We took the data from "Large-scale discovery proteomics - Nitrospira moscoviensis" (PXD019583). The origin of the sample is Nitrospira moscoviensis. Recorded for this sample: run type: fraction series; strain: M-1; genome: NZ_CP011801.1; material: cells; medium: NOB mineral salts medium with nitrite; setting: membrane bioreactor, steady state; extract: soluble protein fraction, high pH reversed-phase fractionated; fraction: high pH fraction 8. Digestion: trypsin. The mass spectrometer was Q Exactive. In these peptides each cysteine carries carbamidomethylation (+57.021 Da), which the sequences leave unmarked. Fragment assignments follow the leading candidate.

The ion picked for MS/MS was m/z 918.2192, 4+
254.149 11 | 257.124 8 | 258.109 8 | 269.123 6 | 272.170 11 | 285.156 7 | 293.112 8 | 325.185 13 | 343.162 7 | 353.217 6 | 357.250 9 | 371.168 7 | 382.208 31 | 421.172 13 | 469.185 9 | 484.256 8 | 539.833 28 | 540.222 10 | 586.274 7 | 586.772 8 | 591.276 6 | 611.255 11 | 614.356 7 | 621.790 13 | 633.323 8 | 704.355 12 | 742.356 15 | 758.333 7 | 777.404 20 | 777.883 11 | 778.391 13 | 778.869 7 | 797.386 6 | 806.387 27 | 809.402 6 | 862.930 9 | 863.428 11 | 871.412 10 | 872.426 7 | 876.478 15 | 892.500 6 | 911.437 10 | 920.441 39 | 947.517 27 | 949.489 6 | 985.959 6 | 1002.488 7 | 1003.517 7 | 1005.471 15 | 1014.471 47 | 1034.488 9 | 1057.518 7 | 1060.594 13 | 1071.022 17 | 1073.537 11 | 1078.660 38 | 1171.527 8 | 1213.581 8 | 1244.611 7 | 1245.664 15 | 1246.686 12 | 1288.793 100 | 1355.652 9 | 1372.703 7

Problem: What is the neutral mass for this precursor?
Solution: 3668.848 Da, calculated as (m/z − 1.00728) × 4.

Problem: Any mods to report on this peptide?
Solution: Negative.

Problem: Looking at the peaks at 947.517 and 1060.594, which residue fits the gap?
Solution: The spacing comes out at 113.077. That corresponds to leucine or isoleucine (L/I), residue mass 113.084.

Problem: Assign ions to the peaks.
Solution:
| m/z | ion |
|---|---|
| 357.250 | y3 +IPK |
| 614.356 | y5 +EQ |
| 777.404 | y6 +Y |
| 876.478 | y7 +V |
| 947.517 | y8 +A |
| 1060.594 | y9 +L |
| 1245.664 | y11 +GQ |
| 469.185 | b4 |
| 540.222 | b5 +A |
| 611.255 | b6 +A |
| 758.333 | b7 +F |
| 871.412 | b8 +L |
| 1034.488 | b9 +Y |
| 1171.527 | b10 +H |
| 586.274 | b10++ |
| 621.790 | b11++ +A |
| 1355.652 | b12 +I |
| 742.356 | b13++ +Q |
| 777.883 | b14++ +A |
| 806.387 | b15++ +G |
| 862.930 | b16++ +L |
| 920.441 | b17++ +D |
| 985.959 | b18++ +M |
| 1014.471 | b19++ +G |
| 1071.022 | b20++ +I |
| 797.386 | b15-H2O++ |
| 911.437 | b17-H2O++ |
| 1005.471 | b19-H2O++ |
| 257.124 | internal QAG |
| 258.109 | internal EQ |
| 285.156 | internal VNA |
| 293.112 | internal YE |
| 371.168 | internal NAGQ |
| 421.172 | internal YEQ |
| 586.772 | b10++ isotope |
| 778.391 | b14++ isotope |
| 863.428 | b16++ isotope |

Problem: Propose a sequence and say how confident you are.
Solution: EAMHAAFLYHAIQAGLDMGIVNAGQLAVYEQIPK, almost certain

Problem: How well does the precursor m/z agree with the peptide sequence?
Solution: Against the calculated m/z of 918.2194, the error is -0.2 ppm.